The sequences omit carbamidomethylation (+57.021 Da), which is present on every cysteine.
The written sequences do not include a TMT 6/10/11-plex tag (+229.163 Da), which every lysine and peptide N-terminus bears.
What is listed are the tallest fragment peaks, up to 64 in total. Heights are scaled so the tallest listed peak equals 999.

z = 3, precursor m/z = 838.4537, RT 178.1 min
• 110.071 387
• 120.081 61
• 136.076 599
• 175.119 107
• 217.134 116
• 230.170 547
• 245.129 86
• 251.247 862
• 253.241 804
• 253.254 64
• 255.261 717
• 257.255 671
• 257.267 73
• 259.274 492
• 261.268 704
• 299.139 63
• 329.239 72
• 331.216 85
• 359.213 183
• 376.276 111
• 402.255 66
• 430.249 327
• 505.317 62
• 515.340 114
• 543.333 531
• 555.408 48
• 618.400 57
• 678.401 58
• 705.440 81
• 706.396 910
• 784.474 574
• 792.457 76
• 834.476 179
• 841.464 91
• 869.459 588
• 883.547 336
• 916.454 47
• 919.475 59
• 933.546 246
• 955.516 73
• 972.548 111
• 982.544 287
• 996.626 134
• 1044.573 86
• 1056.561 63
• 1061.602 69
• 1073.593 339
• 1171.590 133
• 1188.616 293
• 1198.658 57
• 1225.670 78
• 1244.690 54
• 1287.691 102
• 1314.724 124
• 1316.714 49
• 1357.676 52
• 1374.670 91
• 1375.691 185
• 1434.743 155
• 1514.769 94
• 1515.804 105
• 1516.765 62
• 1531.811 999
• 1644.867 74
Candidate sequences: {"EAIYYLPFVDTYYNKR": "firm"}
Modifications: only the fixed ones | Formula: C115[13C]8H179N23[15N]2O31 | Cleavages seen: 11 of 15 | Protein match: Sperm-associated antigen 17 (MGAL_10B059837, A0A8B6EU46) | Position in protein: 833-848 | Order not fixed by the main ion series: P7-F8, Y12-K15
Annotation:
120.081 → imm. F
136.076 → imm. Y
175.119 → y1
217.134 → internal PF-CO
230.170 → intact tag
245.129 → internal PF
331.216 → a1
359.213 → b1
402.255 → a2
430.249 → b2
515.340 → a3
543.333 → b3
678.401 → a4
706.396 → b4
792.457 → y4-NH3
841.464 → a5
869.459 → b5
955.516 → y5-NH3
972.548 → y5
982.544 → b6
1056.561 → y6-NH3
1073.593 → y6
1171.590 → y7-NH3
1188.616 → y7
1287.691 → y8
1514.769 → y10-NH3
1531.811 → y10

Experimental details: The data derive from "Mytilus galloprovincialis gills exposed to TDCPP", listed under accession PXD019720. The biological material was derived from Mytilus galloprovincialis. Conditions of this sample: run type: fraction series; material: gills; mixed conditions: control, solvent control (acetone) and TDCPP 10 µg/L at 7 and 28 days; extract: high pH reversed-phase peptide fraction; fraction: fraction 7. The enzyme used for digestion was trypsin. The mass spectrometer used for acquisition was LTQ Orbitrap Elite.